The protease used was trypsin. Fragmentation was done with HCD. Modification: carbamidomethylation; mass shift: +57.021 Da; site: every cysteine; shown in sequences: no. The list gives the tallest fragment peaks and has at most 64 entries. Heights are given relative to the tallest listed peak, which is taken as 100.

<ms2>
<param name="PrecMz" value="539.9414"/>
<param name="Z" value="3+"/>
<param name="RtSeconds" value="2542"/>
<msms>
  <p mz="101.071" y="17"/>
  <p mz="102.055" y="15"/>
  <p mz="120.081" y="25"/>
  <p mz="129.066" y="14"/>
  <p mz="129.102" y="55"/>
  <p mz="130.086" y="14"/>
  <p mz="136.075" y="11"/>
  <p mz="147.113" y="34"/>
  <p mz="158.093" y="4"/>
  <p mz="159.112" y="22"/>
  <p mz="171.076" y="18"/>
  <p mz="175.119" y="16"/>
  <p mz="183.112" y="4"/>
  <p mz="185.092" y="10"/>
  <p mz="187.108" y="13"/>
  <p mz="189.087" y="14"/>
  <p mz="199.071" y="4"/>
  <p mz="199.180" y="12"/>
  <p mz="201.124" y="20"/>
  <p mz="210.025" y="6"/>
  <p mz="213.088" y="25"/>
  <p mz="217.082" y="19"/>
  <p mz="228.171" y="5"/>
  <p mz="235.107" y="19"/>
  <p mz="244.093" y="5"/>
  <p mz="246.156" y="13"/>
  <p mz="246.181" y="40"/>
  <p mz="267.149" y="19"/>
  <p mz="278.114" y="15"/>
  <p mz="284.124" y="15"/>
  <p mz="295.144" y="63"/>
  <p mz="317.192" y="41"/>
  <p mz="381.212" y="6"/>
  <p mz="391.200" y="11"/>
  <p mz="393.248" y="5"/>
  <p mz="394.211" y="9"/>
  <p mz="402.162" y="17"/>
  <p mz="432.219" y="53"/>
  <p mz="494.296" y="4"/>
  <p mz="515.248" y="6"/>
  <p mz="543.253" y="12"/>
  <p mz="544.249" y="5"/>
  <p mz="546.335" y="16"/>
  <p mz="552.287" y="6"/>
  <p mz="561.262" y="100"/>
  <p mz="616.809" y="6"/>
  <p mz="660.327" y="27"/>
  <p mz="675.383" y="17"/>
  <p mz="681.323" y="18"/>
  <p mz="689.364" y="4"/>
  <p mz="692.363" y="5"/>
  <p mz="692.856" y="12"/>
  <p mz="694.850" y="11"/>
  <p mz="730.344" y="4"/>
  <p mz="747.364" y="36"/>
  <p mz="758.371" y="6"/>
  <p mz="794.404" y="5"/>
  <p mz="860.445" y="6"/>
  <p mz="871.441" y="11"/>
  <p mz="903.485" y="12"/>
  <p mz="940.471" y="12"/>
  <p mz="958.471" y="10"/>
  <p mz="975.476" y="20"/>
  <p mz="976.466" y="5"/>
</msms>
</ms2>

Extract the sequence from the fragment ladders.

The precursor m/z of 539.9414 at charge 3+ translates to a neutral mass of 1616.802 Da.

The y ladder begins at 19.018 (water plus a proton) and is read from the C-terminus:
y1 175.119: +156.101 = R
y2 246.156: +71.037 = A
y3 317.192: +71.036 = A
y4 432.219: +115.027 = D
y5 561.262: +129.043 = E
y6 660.327: +99.065 = V
y7 747.364: +87.037 = S
y8 860.445: +113.081 = L/I
y9 975.476: +115.031 = tentatively D
Beyond the last y ion, up to the whole peptide (MH+): 642.33 = unidentified residues

b ladder (N-terminus first), start = proton (1.007):
b2 217.082: +216.075 = a gap that may be D + T, or E + S (this step gives no order)
b4 402.162: +185.080 = a gap that may be A + N, or G + Q (this step gives no order)
b5 515.248: +113.086 = L/I
b7 758.371: +243.123 = a gap that may be D + K, or R + S (this step gives no order)

Across the two ladders, b 515.248 to the complement of y 975.476: 128.09 = K

These steps get as far as [216.075 Da][185.080 Da]LK[115.031 Da]LSVEDAAR, leaving the gaps open. I and L are not distinguished.

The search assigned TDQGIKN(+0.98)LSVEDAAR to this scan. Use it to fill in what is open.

TD accounts for the 216.075 gap (calc. 216.075).
QG accounts for the 185.080 gap (calc. 185.080).
N(+0.98) accounts for the 115.031 gap (calc. 115.027).
The whole peptide comes to 1616.801 Da, against 1616.802 measured.

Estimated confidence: 0.99
Annotated peaks:
175.12  y1+
246.16  y2+
317.19  y3+
432.22  y4+
561.26  y5+
660.33  y6+
747.36  y7+
860.45  y8+
975.48  y9+
552.29  y10++
217.08  b2+
402.16  b4+
515.25  b5+
758.37  b7+
158.09  y1-NH3+
543.25  y5-H2O+
692.36  y13-H2O++
692.86  y13-NH3++
199.07  b2-H2O+
940.47  b9-H2O+
189.09  a2+
159.11  internal SV-CO
183.11  internal LS-H2O
187.11  internal SV
201.12  internal LS
244.09  internal DQ
101.07  Imm-Q
102.06  Imm-E